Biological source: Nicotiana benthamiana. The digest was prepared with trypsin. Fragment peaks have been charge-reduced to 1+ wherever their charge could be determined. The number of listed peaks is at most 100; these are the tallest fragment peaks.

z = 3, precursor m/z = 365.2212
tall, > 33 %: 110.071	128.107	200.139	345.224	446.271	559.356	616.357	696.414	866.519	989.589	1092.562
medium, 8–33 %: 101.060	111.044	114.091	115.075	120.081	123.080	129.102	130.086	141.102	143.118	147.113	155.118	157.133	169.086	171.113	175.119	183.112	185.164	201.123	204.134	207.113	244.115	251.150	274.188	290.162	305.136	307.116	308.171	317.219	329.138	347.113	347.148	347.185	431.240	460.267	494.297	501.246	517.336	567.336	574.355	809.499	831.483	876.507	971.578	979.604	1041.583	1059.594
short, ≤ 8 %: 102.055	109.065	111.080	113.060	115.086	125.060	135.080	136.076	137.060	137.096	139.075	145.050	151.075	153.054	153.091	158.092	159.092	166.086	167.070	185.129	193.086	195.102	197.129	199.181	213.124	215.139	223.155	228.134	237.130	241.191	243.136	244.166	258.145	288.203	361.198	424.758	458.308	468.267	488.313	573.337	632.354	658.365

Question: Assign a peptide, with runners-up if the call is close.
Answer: NIGLHLTAVR [0.99]

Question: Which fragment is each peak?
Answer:
immonium H	110.071
y1-NH3	158.092
y1	175.119
a2	200.139
b2	228.134
y2	274.188
int GLH	308.171
y3	345.224
y8-H2O 2+	424.758
y4	446.271
b9 2+	460.267
y5	559.356
y6	696.414
y7	809.499
y8	866.519
y9	979.604

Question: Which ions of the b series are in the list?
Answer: b2 and b9.

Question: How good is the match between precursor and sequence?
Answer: m/z (calc) = 365.2207; error = +1.3 ppm.

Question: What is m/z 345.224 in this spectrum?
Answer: That peak, m/z 345.224, is y3: the last 3 residues (AVR), charge 1+.